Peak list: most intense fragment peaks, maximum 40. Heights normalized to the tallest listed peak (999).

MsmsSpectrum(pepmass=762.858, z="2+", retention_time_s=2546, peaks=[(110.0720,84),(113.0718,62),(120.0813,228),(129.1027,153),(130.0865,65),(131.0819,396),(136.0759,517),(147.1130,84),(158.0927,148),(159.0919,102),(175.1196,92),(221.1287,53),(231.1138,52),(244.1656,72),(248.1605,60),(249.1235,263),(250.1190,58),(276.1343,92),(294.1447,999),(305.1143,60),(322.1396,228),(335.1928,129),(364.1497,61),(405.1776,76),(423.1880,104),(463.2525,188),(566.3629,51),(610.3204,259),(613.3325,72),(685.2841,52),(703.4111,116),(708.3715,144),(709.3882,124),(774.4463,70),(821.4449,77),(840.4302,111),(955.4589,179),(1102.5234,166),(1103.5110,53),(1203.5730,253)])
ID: (cam)-TYTFDMVFGASTK
Probability: 0.60
Measured neutral mass: 1523.701 Da
Peak annotations: 294.1447 (a2); 136.0759 (Y immonium); 131.0819 (a1); 249.1235 (int. TF); 610.3204 (y6); 1203.5730 (y11); 120.0813 (F immonium); 322.1396 (b2); 463.2525 (y5); 955.4589 (y9); 1102.5234 (y10); 129.1027 (y1-H2O); 335.1928 (y3); 709.3882 (y7); 840.4302 (y8); 423.1880 (b3); 276.1343 (int. FGA); 147.1130 (y1); 405.1776 (b3-H2O); 130.0865 (y1-NH3); 364.1497 (int. TFD); 248.1605 (y2); 221.1287 (int. TF-CO); 685.2841 (b5); 231.1138 (int. TF-H2O)

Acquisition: Taxonomy: Homo sapiens. Sample conditions: strain: HepG2; material: cells; genotype: overexpression of Flag/SBP-tagged PHF2; extract: anti-Flag affinity pull-down; treatment: bait: Flag/SBP-PHF2. Protease used: trypsin. The instrument in this experiment was Q Exactive; ions were fragmented by HCD.